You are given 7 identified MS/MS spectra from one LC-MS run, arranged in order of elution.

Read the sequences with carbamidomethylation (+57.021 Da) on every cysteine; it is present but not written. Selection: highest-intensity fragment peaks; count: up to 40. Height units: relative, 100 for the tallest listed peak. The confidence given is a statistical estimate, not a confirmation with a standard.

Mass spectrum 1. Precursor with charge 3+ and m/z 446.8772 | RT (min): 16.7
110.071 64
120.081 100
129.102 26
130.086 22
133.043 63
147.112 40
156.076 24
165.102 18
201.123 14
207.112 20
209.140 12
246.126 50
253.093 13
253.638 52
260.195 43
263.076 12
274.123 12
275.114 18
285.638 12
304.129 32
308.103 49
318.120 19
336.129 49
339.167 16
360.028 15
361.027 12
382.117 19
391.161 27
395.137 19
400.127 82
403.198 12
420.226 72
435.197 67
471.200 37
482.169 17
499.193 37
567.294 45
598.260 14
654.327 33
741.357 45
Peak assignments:
| m/z | ion |
|---|---|
| 147.112 | y1 |
| 260.195 | y2 |
| 420.226 | y3 |
| 567.294 | y4 |
| 654.327 | y5 |
| 741.357 | y6 |
| 400.127 | b3 |
| 499.193 | b4 |
| 598.260 | b5 |
| 129.102 | y1-H2O |
| 130.086 | y1-NH3 |
| 403.198 | y3-NH3 |
| 336.129 | b3-CH4SO |
| 382.117 | b3-H2O |
| 435.197 | b4-CH4SO |
| 471.200 | a4 |
| 246.126 | int. CI-CO |
| 253.093 | int. DH |
| 274.123 | int. CI |
| 308.103 | int. FC |
| 395.137 | int. SFC |
| 482.169 | int. SSFC |
| 110.071 | imm H |
| 120.081 | imm F |
| 133.043 | imm C(cam) |
Sequence: M(ox)DHVVSSFCIK (prob. 98%)
Molecular formula: C57H91N15O18S2
Share of listed intensity explained: 77%
Bonds covered: 8 of 10
Protein's organism: Mus musculus
Residues whose order the peaks leave open: M1-H3

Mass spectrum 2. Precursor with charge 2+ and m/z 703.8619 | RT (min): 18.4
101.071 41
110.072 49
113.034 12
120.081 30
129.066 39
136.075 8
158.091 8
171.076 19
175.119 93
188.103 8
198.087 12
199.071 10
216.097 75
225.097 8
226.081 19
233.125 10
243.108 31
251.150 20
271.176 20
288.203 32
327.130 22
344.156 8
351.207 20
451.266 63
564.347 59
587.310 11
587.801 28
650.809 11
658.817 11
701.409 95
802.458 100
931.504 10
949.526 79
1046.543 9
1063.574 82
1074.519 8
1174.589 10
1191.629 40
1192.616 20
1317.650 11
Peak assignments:
| m/z | ion |
|---|---|
| 175.119 | y1 |
| 288.203 | y2 |
| 451.266 | y3 |
| 564.347 | y4 |
| 701.409 | y5 |
| 351.207 | y5(2+) |
| 802.458 | y6 |
| 949.526 | y7 |
| 1063.574 | y8 |
| 1191.629 | y9 |
| 216.097 | b2 |
| 344.156 | b3 |
| 158.091 | y1-NH3 |
| 271.176 | y2-NH3 |
| 1046.543 | y8-NH3 |
| 1174.589 | y9-NH3 |
| 587.310 | y9-H2O(2+) |
| 587.801 | y9-NH3(2+) |
| 198.087 | b2-H2O |
| 199.071 | b2-NH3 |
| 327.130 | b3-NH3 |
| 188.103 | a2 |
| 243.108 | int. NQ |
| 251.150 | int. HL |
| 101.071 | imm Q |
| 110.072 | imm H |
| 120.081 | imm F |
| 136.075 | imm Y |
Sequence: TNQNFTHLYLR (prob. 99%)
Molecular formula: C63H95N19O18
Share of listed intensity explained: 86%
Bonds covered: 9 of 10
Protein's organism: Mus musculus
Residues whose order the peaks leave open: T1-N2

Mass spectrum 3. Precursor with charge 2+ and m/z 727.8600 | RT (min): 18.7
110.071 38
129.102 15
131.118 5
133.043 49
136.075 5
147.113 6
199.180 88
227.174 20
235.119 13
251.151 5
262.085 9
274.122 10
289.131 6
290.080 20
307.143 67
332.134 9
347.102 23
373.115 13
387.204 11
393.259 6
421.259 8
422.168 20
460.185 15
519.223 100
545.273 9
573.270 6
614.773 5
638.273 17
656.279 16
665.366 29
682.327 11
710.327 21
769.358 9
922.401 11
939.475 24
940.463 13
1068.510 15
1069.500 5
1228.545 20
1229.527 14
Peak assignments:
| m/z | ion |
|---|---|
| 147.113 | y1 |
| 307.143 | y2 |
| 422.168 | y3 |
| 519.223 | y4 |
| 656.279 | y5 |
| 769.358 | y6 |
| 939.475 | y8 |
| 1068.510 | y9 |
| 1228.545 | y10 |
| 614.773 | y10(2+) |
| 227.174 | b2 |
| 387.204 | b3 |
| 573.270 | b5 |
| 129.102 | y1-H2O |
| 289.131 | y2-H2O |
| 638.273 | y5-H2O |
| 199.180 | a2 |
| 545.273 | a5 |
| 235.119 | int. HP |
| 251.151 | int. LH |
| 262.085 | int. CE-CO |
| 274.122 | int. LC |
| 290.080 | int. CE |
| 347.102 | int. CEG |
| 373.115 | int. PDC |
| 460.185 | int. LCEG |
| 110.071 | imm H |
| 133.043 | imm C(cam) |
Sequence: LLCEGLLHPDCK (prob. 99%)
Molecular formula: C62H103N17O19S2
Share of listed intensity explained: 82%
Bonds covered: 10 of 11
Protein's organism: Mus musculus
Residues whose order the peaks leave open: none

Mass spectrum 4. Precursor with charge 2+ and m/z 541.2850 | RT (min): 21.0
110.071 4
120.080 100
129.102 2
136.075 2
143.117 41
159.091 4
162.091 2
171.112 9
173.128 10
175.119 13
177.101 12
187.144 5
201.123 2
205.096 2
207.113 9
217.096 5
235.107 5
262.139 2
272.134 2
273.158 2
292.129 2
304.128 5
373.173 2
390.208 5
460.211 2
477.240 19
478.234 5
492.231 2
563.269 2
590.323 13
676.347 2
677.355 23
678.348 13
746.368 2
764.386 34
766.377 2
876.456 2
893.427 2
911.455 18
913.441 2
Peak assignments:
| m/z | ion |
|---|---|
| 175.119 | y1 |
| 390.208 | y3 |
| 477.240 | y4 |
| 590.323 | y5 |
| 677.355 | y6 |
| 764.386 | y7 |
| 911.455 | y8 |
| 171.112 | b2 |
| 272.134 | y2-NH3 |
| 460.211 | y4-NH3 |
| 143.117 | a2 |
| 173.128 | int. SL-CO |
| 201.123 | int. SL |
| 207.113 | int. FS-CO |
| 217.096 | int. FS-H2O |
| 235.107 | int. FS |
| 120.080 | imm F |
Sequence: GLFSSLSTNR (prob. 99%)
Molecular formula: C46H76N14O16
Share of listed intensity explained: 79%
Bonds covered: 7 of 9
Protein's organism: Mus musculus
Residues whose order the peaks leave open: G1-L2, T8-N9

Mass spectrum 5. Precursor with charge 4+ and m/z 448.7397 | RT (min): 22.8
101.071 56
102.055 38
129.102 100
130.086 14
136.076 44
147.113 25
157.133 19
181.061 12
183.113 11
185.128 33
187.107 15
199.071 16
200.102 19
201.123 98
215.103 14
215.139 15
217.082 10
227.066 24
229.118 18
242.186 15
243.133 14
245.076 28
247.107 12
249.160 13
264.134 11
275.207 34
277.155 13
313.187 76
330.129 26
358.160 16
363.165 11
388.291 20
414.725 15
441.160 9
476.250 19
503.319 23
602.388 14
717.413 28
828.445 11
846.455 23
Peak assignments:
| m/z | ion |
|---|---|
| 147.113 | y1 |
| 275.207 | y2 |
| 388.291 | y3 |
| 503.319 | y4 |
| 602.388 | y5 |
| 717.413 | y6 |
| 846.455 | y7 |
| 185.128 | b2 |
| 313.187 | b3 |
| 476.250 | b4 |
| 129.102 | y1-H2O |
| 130.086 | y1-NH3 |
| 828.445 | y7-H2O |
| 414.725 | y7-H2O(2+) |
| 157.133 | a2 |
| 330.129 | int. DVD |
| 358.160 | int. LED |
| 363.165 | int. AQY |
| 101.071 | imm Q |
| 102.055 | imm E |
| 136.076 | imm Y |
Sequence: LAQYLEDLEDVDLKK (prob. 99%)
Molecular formula: C80H130N18O28
Share of listed intensity explained: 64%
Bonds covered: 10 of 14
Protein's organism: Mus musculus
Residues whose order the peaks leave open: L1-A2, L5-L8

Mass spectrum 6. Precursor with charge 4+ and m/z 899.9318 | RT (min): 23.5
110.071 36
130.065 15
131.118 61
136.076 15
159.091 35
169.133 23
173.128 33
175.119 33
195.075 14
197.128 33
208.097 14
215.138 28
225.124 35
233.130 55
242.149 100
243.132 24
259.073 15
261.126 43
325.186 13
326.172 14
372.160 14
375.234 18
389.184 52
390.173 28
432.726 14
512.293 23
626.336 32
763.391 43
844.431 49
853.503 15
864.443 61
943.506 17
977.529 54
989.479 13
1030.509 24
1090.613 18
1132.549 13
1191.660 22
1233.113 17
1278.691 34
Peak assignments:
| m/z | ion |
|---|---|
| 175.119 | y1 |
| 375.234 | y3 |
| 512.293 | y4 |
| 626.336 | y5 |
| 763.391 | y6 |
| 864.443 | y7 |
| 432.726 | y7(2+) |
| 977.529 | y8 |
| 1090.613 | y9 |
| 1191.660 | y10 |
| 1278.691 | y11 |
| 1132.549 | y19(2+) |
| 989.479 | y25(3+) |
| 242.149 | b2 |
| 389.184 | b3 |
| 225.124 | b2-NH3 |
| 325.186 | b3-CH4SO |
| 372.160 | b3-NH3 |
| 197.128 | int. LT-H2O |
| 215.138 | int. LT |
| 233.130 | int. M(ox)L-CO |
| 243.132 | int. LE |
| 261.126 | int. M(ox)L |
| 110.071 | imm H |
| 159.091 | imm W |
Sequence: LQM(ox)LELDNCSLTSHSCWNLSTILTHNHSLR (prob. 90%)
Molecular formula: C151H242N46O50S3
Share of listed intensity explained: 71%
Bonds covered: 14 of 29
Protein's organism: Mus musculus
Residues whose order the peaks leave open: L1-Q2, L4-E5, L6-L11, T12-L19, S28-L29

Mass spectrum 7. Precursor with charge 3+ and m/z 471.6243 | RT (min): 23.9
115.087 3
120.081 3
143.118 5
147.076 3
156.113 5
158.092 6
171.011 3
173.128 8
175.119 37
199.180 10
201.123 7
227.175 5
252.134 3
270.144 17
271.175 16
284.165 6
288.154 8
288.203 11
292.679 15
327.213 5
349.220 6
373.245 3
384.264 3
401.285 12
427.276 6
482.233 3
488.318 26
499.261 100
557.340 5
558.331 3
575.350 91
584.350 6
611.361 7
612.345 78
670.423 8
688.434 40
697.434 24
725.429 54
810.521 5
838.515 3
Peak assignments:
| m/z | ion |
|---|---|
| 175.119 | y1 |
| 288.203 | y2 |
| 401.285 | y3 |
| 488.318 | y4 |
| 575.350 | y5 |
| 688.434 | y6 |
| 327.213 | b3 |
| 499.261 | b5 |
| 612.345 | b6 |
| 725.429 | b7 |
| 838.515 | b8 |
| 158.092 | y1-NH3 |
| 271.175 | y2-NH3 |
| 557.340 | y5-H2O |
| 670.423 | y6-H2O |
| 482.233 | b5-NH3 |
| 611.361 | b12-NH3(2+) |
| 143.118 | a2 |
| 584.350 | a6 |
| 697.434 | a7 |
| 810.521 | a8 |
| 173.128 | int. LS-CO |
| 199.180 | int. IL-CO |
| 201.123 | int. LS |
| 227.175 | int. IL |
| 270.144 | int. LSS-H2O |
| 288.154 | int. LSS |
Sequence: AVRGDILLSSLIR (prob. 99%)
Molecular formula: C62H113N19O18
Share of listed intensity explained: 91%
Bonds covered: 9 of 12
Protein's organism: Mus musculus
Residues whose order the peaks leave open: A1-R3, G4-D5

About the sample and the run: The specimen is from Mus musculus. Enzyme: trypsin. Spectra were acquired by HCD fragmentation; the instrument was Q Exactive HF.